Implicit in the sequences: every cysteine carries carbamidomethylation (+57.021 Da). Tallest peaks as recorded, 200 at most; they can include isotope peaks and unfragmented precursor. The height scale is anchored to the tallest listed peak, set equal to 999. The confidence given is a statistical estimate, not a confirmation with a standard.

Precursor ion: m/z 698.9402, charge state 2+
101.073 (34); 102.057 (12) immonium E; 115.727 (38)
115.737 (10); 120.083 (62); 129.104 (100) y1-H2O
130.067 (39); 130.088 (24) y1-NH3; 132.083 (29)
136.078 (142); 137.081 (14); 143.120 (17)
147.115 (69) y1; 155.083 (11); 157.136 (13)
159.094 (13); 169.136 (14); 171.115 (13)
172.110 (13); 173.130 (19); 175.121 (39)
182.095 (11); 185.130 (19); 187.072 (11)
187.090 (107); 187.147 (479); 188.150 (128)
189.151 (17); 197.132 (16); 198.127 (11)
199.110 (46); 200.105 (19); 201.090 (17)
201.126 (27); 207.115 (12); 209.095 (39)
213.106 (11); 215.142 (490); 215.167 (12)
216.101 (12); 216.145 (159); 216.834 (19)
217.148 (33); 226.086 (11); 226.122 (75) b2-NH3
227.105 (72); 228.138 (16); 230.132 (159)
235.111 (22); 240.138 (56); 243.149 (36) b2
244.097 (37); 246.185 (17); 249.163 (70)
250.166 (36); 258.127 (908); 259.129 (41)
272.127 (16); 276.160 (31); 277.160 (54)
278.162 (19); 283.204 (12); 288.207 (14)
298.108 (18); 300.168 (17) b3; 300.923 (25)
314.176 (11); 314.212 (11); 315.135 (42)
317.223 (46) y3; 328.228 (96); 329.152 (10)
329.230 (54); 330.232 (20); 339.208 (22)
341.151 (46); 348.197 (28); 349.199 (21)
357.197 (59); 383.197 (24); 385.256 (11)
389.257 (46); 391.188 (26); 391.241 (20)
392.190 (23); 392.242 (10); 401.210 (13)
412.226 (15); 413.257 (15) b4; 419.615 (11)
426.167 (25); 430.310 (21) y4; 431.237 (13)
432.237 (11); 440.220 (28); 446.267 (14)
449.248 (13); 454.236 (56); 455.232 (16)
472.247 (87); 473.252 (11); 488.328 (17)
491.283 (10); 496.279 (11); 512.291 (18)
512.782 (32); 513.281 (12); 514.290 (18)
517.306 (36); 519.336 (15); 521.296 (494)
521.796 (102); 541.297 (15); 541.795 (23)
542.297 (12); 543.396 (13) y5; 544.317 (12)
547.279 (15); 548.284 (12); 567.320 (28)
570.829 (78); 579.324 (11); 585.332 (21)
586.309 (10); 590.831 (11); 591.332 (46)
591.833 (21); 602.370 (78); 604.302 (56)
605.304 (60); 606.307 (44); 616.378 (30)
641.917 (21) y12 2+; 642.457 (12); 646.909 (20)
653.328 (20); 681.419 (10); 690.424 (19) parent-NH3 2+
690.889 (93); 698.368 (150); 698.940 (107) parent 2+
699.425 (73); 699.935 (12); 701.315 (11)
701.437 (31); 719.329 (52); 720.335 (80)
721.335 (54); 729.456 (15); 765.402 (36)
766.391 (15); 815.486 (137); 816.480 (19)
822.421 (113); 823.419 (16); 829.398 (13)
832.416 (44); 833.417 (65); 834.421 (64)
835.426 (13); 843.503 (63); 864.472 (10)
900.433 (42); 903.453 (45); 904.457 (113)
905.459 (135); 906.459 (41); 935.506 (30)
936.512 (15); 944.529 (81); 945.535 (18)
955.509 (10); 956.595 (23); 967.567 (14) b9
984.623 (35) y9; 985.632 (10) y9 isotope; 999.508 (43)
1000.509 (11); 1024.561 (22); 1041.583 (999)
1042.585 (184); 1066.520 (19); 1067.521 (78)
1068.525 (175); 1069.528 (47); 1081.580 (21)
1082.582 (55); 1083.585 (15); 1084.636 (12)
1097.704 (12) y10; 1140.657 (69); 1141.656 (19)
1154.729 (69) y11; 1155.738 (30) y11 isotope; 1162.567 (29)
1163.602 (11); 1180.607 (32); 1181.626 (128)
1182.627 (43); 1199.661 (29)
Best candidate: NKGIENVVLIGIK
Confidence: fairly high
Runners-up: none
Chemical formula: C63H113N17O18
Backbone bonds with an ion: 8 of 12
Precursor neutral mass: 1395.866 Da
Residues whose order the peaks leave open: E5-V8, G11-I12
Likely interfering peptide: TAIHYGADAVYIGGEAYGLR (3+, m/z 699.70): 175.12 is y1; 288.21 is y2; 586.31 is b5; 765.40 is y7; 822.42 is y8; 829.40 is b8; 900.43 is b9; 935.51 is y9; 999.51 is b10; 1162.57 is b11

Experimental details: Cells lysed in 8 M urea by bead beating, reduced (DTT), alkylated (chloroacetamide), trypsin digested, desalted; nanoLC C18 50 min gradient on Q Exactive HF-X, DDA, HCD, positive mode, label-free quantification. The sample: material: bacterial cells; medium: meat simulation medium; time: exponential growth phase. Digested with trypsin. Instrument: Q Exactive HF-X, HCD.